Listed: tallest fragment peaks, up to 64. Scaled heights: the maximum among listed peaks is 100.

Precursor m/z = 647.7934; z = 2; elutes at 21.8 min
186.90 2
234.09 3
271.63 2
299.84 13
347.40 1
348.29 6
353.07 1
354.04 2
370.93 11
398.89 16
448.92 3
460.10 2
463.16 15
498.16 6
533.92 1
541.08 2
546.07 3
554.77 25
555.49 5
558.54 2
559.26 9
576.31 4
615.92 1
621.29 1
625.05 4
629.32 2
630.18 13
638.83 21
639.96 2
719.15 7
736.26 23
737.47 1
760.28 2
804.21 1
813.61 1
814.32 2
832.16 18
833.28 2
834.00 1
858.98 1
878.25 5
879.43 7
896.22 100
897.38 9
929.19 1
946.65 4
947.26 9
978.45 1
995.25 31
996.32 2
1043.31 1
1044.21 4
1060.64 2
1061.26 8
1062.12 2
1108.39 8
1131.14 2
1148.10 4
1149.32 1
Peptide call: GELVC[Carbamidomethyl]C[Carbamidomethyl]LDNSK
Confidence: almost certain
Other possibilities: none in contention
Calculated mass: 1293.5693 Da; Mass error: +2.3 ppm; Bond coverage: 8 of 10; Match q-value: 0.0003; Source protein: Phosphoribosylformylglycinamidine synthase subunit PurL (purL, B2UP02); Residues the ladder does not order: G1-E2, S10-K11
Fragment matches: 186.90 -> b(2), 234.09 -> y(2), 299.84 -> b(3), 348.29 -> y(3), 370.93 -> a(4), 398.89 -> b(4), 463.16 -> y(4), 498.16 -> y(8) 2+, 541.08 -> b(5)-H2O, 554.77 -> y(9) 2+, 559.26 -> b(5), 576.31 -> y(5), 638.83 -> p-H2O 2+, 736.26 -> y(6), 814.32 -> b(7)-H2O, 832.16 -> b(7), 833.28 -> b(7) isotope, 878.25 -> y(7)-H2O, 896.22 -> y(7), 897.38 -> y(7) isotope, 947.26 -> b(8), 995.25 -> y(8), 996.32 -> y(8) isotope, 1044.21 -> b(9)-NH3, 1061.26 -> b(9), 1062.12 -> b(9) isotope, 1108.39 -> y(9)

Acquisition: Sampled organism(s): Akkermansia muciniphila ATCC BAA-835. The study asks whether Akkermansia muciniphila can grow on human milk and degrade human milk oligosaccharides using its mucin-degrading enzymes. Label-free proteomics compared cells grown in basal medium with purified mucin (15 h) against cells grown with 10% human milk (48 h), with 4 biological replicates each and each gel lane cut into three slices. Digestion protease: trypsin. These are CID spectra acquired on LTQ Orbitrap. Fragment tolerance: 0.5 m/z.